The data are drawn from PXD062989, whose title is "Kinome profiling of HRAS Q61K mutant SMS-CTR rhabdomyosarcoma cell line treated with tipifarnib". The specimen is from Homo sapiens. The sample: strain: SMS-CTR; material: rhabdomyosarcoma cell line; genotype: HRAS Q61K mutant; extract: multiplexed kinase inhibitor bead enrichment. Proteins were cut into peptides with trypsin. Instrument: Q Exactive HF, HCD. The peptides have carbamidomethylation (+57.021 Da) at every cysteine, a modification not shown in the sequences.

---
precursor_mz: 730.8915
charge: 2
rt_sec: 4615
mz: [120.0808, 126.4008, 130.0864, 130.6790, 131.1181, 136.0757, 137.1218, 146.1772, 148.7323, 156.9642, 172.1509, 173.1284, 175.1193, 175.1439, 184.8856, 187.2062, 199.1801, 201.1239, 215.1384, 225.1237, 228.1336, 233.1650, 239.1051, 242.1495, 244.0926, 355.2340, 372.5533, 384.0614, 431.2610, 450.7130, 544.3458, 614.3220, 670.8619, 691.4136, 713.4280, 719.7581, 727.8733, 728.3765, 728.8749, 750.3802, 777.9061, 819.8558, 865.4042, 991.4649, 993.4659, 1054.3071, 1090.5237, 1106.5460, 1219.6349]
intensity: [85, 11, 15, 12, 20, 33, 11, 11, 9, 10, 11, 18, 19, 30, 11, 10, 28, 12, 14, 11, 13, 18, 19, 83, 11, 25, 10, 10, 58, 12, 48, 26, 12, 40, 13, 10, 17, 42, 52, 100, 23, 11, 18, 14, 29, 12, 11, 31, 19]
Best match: LQLLQDPESYVR
Estimated confidence: almost certain
Next best: none in contention
Precursor error: +0.9 ppm | Share of listed intensity explained: 32% | Bond coverage: 6 of 11 | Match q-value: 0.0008 | Protein: Integrator complex assembly factor BRAT1 (BRAT1, Q6PJG6) | Cleavage: one end was not made by the enzyme
Explained peaks: 175.1193 [y1] | 750.3802 [y6] | 865.4042 [y7] | 993.4659 [y8] | 1106.5460 [y9] | 1219.6349 [y10] | 242.1495 [b2] | 355.2340 [b3] | 225.1237 [b2-NH3] | 136.0757 [Imm-Y]